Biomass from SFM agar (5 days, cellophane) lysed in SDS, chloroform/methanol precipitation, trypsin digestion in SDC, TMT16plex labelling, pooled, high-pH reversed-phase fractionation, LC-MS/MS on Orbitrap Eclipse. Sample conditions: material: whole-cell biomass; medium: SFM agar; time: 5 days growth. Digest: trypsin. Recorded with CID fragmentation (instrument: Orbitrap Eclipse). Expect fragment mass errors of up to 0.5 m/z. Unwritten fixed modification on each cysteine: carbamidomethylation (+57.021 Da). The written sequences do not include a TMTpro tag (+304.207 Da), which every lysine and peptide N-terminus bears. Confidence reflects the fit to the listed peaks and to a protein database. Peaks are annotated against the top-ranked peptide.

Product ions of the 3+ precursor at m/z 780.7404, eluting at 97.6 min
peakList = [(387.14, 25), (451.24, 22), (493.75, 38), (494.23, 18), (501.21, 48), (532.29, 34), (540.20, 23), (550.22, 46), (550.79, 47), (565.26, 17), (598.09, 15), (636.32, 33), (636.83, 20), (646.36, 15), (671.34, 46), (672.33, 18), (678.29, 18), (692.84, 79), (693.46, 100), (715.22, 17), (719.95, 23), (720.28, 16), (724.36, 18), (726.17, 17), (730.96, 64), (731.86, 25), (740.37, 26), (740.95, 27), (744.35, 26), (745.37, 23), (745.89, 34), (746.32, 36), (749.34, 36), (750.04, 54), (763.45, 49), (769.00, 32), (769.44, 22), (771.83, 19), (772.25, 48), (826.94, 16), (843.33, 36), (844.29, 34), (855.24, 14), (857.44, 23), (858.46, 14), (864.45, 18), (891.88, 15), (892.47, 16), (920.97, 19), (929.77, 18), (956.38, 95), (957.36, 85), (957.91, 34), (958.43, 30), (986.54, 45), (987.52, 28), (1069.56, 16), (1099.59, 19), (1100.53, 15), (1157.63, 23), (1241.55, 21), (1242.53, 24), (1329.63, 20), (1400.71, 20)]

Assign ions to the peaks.
| m/z | ion |
|---|---|
| 956.38 | y8+ |
| 692.84 | b10++ |
| 772.25 | y6+ |
| 671.34 | y5+ |
| 986.54 | b6+ |
| 843.33 | y7+ |
| 749.34 | b11++ |
| 532.29 | b2+ |
| 636.32 | b9++ |
| 987.52 | b6+ M+1 |
| 740.37 | b11-H2O++ |
| 744.35 | b4+ |
| 540.20 | y4+ |
| 857.44 | b5+ |
| 1241.55 | y11+ |
| 1099.59 | b7+ |
| 672.33 | y5+ M+1 |
| 678.29 | y12++ |
| 1069.56 | y9+ |
| 1100.53 | b7+ M+1 |
| 858.46 | b5+ M+1 |

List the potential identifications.
  LNPDLELDGILATMYDSR	99%